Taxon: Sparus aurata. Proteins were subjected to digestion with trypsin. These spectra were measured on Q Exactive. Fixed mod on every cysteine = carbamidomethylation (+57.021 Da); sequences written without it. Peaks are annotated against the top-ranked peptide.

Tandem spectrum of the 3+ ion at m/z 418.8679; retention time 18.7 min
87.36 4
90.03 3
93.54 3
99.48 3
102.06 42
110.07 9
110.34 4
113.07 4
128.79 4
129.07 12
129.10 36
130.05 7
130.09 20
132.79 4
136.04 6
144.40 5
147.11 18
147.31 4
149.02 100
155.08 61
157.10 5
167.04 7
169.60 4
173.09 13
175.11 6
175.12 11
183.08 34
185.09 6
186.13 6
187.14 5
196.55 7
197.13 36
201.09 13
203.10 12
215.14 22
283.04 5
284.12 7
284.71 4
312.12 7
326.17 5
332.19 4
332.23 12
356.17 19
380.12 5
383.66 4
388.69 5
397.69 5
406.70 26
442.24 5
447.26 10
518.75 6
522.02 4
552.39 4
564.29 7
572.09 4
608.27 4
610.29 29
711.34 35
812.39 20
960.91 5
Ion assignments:
  102.06 a(1)
  129.10 y(1)-H2O
  130.09 y(1)-NH3
  147.11 y(1)
  173.09 a(2)
  183.08 b(2)-H2O
  201.09 b(2)
  312.12 b(3)-H2O
  332.23 y(3)
  356.17 y(6) 2+
  380.12 internal TM[+31.9898]D
  397.69 y(7)-H2O 2+
  406.70 y(7) 2+
  447.26 y(4)
  518.75 y(9)-H2O 2+
  610.29 y(5)
  711.34 y(6)
  812.39 y(7)
Top candidate: EAEITTM[+31.9898]DGKK, 0.90
Mods: dioxidation on M7; Formula: C50H87N13O22S; Explained intensity: 45%; Bonds covered: 7 of 10